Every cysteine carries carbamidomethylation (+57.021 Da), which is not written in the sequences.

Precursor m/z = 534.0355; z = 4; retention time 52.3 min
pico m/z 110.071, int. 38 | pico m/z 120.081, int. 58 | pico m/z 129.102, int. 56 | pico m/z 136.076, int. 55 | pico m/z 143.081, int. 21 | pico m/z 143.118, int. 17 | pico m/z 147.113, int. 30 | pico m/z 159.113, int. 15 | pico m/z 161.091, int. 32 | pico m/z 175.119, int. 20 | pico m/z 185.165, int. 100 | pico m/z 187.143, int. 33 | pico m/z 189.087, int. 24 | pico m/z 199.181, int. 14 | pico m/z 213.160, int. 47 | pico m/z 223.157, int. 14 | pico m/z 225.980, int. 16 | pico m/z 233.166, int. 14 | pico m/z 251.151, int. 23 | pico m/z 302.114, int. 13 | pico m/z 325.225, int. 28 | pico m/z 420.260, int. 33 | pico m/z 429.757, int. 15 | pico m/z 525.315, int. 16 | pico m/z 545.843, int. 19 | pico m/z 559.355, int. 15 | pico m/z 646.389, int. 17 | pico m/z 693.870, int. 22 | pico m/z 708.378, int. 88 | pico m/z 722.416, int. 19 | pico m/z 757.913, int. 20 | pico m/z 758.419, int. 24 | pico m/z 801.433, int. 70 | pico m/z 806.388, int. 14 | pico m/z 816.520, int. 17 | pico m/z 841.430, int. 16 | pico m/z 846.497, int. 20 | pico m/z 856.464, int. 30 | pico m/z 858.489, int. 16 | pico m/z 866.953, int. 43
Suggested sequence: VLSTMSVGFDHLSLEELKK
Confidence: 90%
PTMs: none
Formula: C95H157N23O30S
Mass error: -2.7 ppm
Share of listed intensity explained: 58%
Bond coverage: 7 of 18
Assignments: imm(H) 110.07 | imm(F) 120.08 | y1-H2O 129.10 | y1 147.11 | int. ST-CO 161.09 | a2 185.17 | int. ST 189.09 | b2 213.16 | int. HL-CO 223.16 | int. HL 251.15 | y12^2 708.38 | y13^2 757.91 | y13^2 M+1 758.42 | y14^2 801.43 | y7 846.50 | y15^2 866.95

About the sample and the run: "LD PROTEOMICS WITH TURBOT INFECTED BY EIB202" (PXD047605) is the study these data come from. The sample was prepared from Scophthalmus maximus. Sample conditions: material: liver lipid droplets; time: 48 hours post-injection; treatment: PBS injection (control). Proteins were cut into peptides with trypsin. For these measurements the instrument was Q Exactive HF and fragmentation was done by HCD.